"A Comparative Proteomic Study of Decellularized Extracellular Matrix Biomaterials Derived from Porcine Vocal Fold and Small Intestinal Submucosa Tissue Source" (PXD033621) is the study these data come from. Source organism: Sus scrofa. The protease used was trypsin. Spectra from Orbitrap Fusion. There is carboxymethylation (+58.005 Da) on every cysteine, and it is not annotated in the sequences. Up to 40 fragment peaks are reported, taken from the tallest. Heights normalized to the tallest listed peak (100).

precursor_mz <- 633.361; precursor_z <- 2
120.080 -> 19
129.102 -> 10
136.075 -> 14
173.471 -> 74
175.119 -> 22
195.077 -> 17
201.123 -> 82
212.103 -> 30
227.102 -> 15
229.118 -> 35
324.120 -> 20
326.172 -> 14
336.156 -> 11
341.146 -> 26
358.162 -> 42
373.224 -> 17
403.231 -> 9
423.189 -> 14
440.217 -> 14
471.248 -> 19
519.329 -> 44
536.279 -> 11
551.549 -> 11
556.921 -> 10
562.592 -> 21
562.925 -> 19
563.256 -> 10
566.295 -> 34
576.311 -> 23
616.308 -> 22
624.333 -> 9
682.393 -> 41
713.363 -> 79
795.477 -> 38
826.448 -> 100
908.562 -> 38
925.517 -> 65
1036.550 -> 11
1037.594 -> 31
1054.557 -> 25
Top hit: DLELLYPFKK
P(correct): 99%
Mods: none
Calculated mass: 1264.7067 Da
Intensity explained: 35%
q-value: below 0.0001
Precursor neutral mass: 1264.707 Da
Peak annotations: 120.080 (imm F); 129.102 (y(1)-H2O); 136.075 (imm Y); 201.123 (a(2)); 229.118 (b(2)); 358.162 (b(3)); 373.224 (internal PFK); 471.248 (b(4)); 519.329 (y(4)); 682.393 (y(5)); 795.477 (y(6)); 908.562 (y(7))
Likely co-fragmented peptide: NPEVLFYLDR (2+, m/z 633.33): 175.119 (y(1)); 212.103 (b(2)); 341.146 (b(3)); 403.231 (y(3)); 440.217 (b(4)); 566.295 (y(4)); 713.363 (y(5)); 826.448 (y(6)); 925.517 (y(7)); 1054.557 (y(8))